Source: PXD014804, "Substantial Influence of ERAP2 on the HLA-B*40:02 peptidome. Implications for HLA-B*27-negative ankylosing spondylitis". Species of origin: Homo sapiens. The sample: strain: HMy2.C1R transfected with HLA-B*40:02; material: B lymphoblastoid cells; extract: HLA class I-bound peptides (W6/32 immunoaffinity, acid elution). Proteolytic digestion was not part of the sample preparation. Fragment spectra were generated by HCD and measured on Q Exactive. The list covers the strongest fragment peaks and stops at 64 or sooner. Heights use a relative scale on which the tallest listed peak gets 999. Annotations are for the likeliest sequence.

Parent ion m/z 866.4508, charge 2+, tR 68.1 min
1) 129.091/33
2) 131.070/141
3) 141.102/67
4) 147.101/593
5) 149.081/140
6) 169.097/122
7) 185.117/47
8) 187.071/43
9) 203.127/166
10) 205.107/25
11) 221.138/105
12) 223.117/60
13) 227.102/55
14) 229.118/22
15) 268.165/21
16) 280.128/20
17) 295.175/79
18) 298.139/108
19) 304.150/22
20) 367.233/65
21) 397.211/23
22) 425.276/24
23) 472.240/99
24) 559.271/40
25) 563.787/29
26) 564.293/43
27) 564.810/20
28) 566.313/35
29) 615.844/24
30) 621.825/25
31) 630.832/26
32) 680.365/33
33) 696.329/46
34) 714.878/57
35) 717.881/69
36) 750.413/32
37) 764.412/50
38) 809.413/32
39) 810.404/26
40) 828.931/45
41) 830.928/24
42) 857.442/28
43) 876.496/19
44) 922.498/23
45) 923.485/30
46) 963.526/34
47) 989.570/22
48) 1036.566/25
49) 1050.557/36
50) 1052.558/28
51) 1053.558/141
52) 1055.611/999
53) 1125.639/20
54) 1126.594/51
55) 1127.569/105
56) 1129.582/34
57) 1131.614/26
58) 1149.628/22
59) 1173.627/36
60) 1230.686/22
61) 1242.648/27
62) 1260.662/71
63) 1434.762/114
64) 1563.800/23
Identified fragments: 304.150 y3 +VEG, 472.240 y5 +PA, 559.271 y6 +S, 696.329 y7 +H, 809.413 y8 +L, 922.498 y9 +I, 1050.557 y10 +Q, 1149.628 y11 +V, 1434.762 y14 +PST, 717.881 y14²⁺, 1563.800 y15 +E, 830.928 y16²⁺ +P, 169.097 b2 +AP, 298.139 b3 +E, 810.404 b8, 923.485 b9 +I, 1036.566 b10 +L, 1173.627 b11 +H, 1260.662 b12 +S, 630.832 b12²⁺, 714.878 b14²⁺ +PA, 764.412 b15²⁺ +V, 828.931 b16²⁺ +E, 187.071 y2-H2O, 1131.614 y11-H2O, 566.313 y11-H2O²⁺, 280.128 b3-H2O, 1242.648 b12-H2O, 621.825 b12-H2O²⁺, 141.102 a2, 857.442 precursor-H2O²⁺, 268.165 int PAV, 397.211 int PAVE
Proposed peptide: APEPSTVQILHSPAVEG [almost certain, 99%]
Modifications: none; Elemental formula: C76H122N20O26; Monoisotopic mass: 1730.8839 Da; Precursor mass error: +1.8 ppm; Backbone bonds with an ion: 13 of 16; Source protein: B-cell receptor CD22 (CD22, P20273); Protein positions: 330-346; Organism: Homo sapiens; Neutral mass: 1730.887 Da; Order not shown by the fragments: P4-T6, P13-A14